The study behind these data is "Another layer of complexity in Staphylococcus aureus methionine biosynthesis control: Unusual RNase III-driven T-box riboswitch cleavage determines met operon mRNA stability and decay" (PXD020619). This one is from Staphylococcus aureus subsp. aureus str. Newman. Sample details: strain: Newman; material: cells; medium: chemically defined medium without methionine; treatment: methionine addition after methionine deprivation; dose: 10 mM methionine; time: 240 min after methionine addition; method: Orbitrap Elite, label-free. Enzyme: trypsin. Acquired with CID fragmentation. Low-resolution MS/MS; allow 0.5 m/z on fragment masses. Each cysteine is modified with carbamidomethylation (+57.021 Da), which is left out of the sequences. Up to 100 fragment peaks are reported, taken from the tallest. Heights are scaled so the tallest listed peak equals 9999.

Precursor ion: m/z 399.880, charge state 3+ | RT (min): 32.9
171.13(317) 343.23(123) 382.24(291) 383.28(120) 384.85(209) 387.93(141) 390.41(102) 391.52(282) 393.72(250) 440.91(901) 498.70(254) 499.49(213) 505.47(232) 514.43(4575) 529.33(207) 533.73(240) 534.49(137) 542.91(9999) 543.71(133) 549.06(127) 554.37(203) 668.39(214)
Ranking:
1. IGFSTYERPK	90%
Mods: none | Formula: C55H84N14O16 | Explained intensity: 86% | Bond coverage: 4 of 9 | Observed mass: 1196.618 Da | Order taken from the database: S4-Y6, E7-K10
Peak assignments: [(171.13, "b2"), (382.24, "y3-H2O"), (440.91, "y7²⁺"), (514.43, "y8²⁺"), (529.33, "y4"), (533.73, "y9-H2O²⁺"), (542.91, "y9²⁺")]